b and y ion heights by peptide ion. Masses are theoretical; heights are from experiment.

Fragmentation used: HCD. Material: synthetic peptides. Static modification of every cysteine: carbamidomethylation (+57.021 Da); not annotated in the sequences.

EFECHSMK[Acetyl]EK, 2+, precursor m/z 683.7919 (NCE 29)
147.113 44 y(1)
276.155 34 y(2)
277.118 37 b(2)
401.200 17 y(6)++
406.161 12 b(3)
446.261 38 y(3)
481.215 58 y(7)++
545.736 32 y(8)++
577.301 31 y(4)
619.271 32 y(9)++
664.333 100 y(5)
703.250 15 b(5)
790.282 13 b(6)
801.392 71 y(6)
921.323 21 b(7)
961.423 52 y(7)
1090.466 38 y(8)
1220.471 16 b(9)

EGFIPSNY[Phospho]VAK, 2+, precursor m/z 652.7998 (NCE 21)
147.113 1 y(1)
187.071 2 b(2)
334.140 33 b(3)
429.691 20 y(7)++
447.224 18 b(4)
486.234 9 y(8)++
559.768 2 y(9)++
761.323 3 y(6)
858.376 100 y(7)
971.460 6 y(8)

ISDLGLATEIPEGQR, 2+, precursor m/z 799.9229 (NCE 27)
175.119 3 y(1)
201.123 5 b(2)
316.150 34 b(3)
360.199 8 y(3)
429.234 6 b(4)
486.256 30 b(5)
489.242 2 y(4)
557.299 16 y(10)++
586.294 100 y(5)
599.340 14 b(6)
670.377 12 b(7)
699.378 35 y(6)
771.425 3 b(8)
828.421 31 y(7)
900.467 11 b(9)
929.469 79 y(8)
1000.506 96 y(9)
1013.551 7 b(10)
1113.590 21 y(10)
1170.611 52 y(11)
1283.695 5 y(12)
1398.722 4 y(13)
1485.754 2 y(14)

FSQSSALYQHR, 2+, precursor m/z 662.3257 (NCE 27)
175.119 17 y(1)
235.108 17 b(2)
312.178 22 y(2)
363.166 11 b(3)
440.236 33 y(3)
450.198 11 b(4)
481.246 6 y(8)++
545.275 50 y(9)++
588.791 67 y(10)++
603.300 61 y(4)
608.267 11 b(6)
716.384 56 y(5)
721.352 6 b(7)
787.421 50 y(6)
874.453 61 y(7)
961.485 100 y(8)
1089.544 17 y(9)
1176.576 6 y(10)

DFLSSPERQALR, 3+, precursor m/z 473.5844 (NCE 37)
175.119 36 y(1)
263.103 22 b(2)
288.203 3 y(2)
322.204 16 y(5)++
359.240 5 y(3)
435.251 18 y(7)++
478.767 19 y(8)++
487.299 9 y(4)
522.283 100 y(9)++
578.825 95 y(10)++
652.359 1 y(11)++

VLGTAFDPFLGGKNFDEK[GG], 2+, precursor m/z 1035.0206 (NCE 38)
213.160 97 b(2)
261.156 100 y(1)
270.181 43 b(3)
371.229 27 b(4)
390.198 15 y(2)
505.225 37 y(3)
652.294 32 y(4)
766.337 30 y(5)
894.432 64 y(6)
951.453 53 y(7)
1008.474 96 y(8)
1121.559 34 y(9)
1268.627 15 y(10)
1365.680 100 y(11)

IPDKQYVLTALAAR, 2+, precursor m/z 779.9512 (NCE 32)
175.119 11 y(1)
211.144 9 b(2)
246.156 3 y(2)
317.193 5 y(3)
326.171 6 b(3)
430.277 4 y(4)
454.266 12 b(4)
501.314 8 y(5)
553.322 2 y(10)++
582.325 15 b(5)
602.362 23 y(6)
617.369 24 y(11)++
674.883 8 y(12)++
715.446 48 y(7)
723.409 64 y(13)++
745.388 8 b(6)
814.515 53 y(8)
844.456 11 b(7)
977.578 100 y(9)
1105.636 79 y(10)
1129.625 3 b(10)
1233.731 12 y(11)
1348.758 29 y(12)
1445.811 8 y(13)

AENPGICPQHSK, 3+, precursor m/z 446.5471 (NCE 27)
147.113 3 y(1)
201.087 41 b(2)
234.145 8 y(2)
298.661 3 y(5)++
315.130 7 b(3)
371.204 9 y(3)
378.677 9 y(6)++
463.729 7 y(8)++
469.204 3 b(5)
512.256 100 y(9)++
552.748 2 b(10)++
569.277 18 y(10)++
596.315 30 y(5)
756.346 28 y(6)
869.430 5 y(7)
926.451 13 y(8)

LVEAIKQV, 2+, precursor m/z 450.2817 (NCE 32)
118.086 14 y(1)
213.160 100 b(2)
246.145 31 y(2)
342.202 17 b(3)
374.240 98 y(3)
413.239 20 b(4)
487.324 21 y(4)
526.324 5 b(5)
558.361 28 y(5)
687.404 86 y(6)
782.477 7 b(7)
786.472 18 y(7)

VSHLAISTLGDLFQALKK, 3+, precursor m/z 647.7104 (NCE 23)
324.167 33 b(3)
437.251 33 b(4)
660.880 17 y(12)++
717.422 33 y(13)++
752.940 100 y(14)++
809.482 67 y(15)++
1019.588 17 y(9)

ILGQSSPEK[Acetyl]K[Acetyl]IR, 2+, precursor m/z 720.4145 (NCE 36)
175.119 15 y(1)
227.175 26 b(2)
284.197 6 b(3)
288.203 6 y(2)
412.255 2 b(4)
427.758 27 y(6)++
458.309 11 y(3)
471.274 2 y(7)++
628.414 21 y(4)
757.457 9 y(5)
854.509 100 y(6)
941.541 47 y(7)
1028.573 77 y(8)
1156.632 6 y(9)
1213.654 75 y(10)
1326.738 6 y(11)

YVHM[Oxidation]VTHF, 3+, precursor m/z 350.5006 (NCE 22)
166.086 11 y(1)
200.603 2 b(3)++
263.139 2 b(2)
274.120 1 b(4)++
303.145 5 y(2)
325.652 2 y(5)++
394.181 50 y(6)++
400.198 8 b(3)
404.193 6 y(3)
442.708 3 b(7)++
443.716 100 y(7)++
503.261 6 y(4)
547.233 1 b(4)
650.297 13 y(5)
747.349 2 b(6)

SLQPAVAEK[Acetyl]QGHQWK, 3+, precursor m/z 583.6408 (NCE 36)
147.113 36 y(1)
201.123 85 b(2)
329.182 27 b(3)
333.192 53 y(2)
461.251 24 y(3)
477.251 21 y(7)++
541.773 10 y(8)++
577.291 63 y(9)++
598.310 34 y(4)
626.825 34 y(10)++
655.331 63 y(5)
662.344 24 y(11)++
710.870 62 y(12)++
783.390 30 y(6)
953.495 63 y(7)
1082.538 36 y(8)
1153.575 100 y(9)
1252.643 25 y(10)
1323.680 11 y(11)

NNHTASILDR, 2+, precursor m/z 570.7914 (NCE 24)
175.119 15 y(1)
229.093 12 b(2)
290.146 3 y(2)
366.152 23 b(3)
403.230 6 y(3)
456.749 100 y(8)++
467.200 16 b(4)
513.770 18 y(9)++
516.314 4 y(4)
538.237 6 b(5)
603.346 16 y(5)
625.269 2 b(6)
674.383 32 y(6)
738.353 3 b(7)
775.431 53 y(7)
851.437 1 b(8)
912.490 20 y(8)
966.464 7 b(9)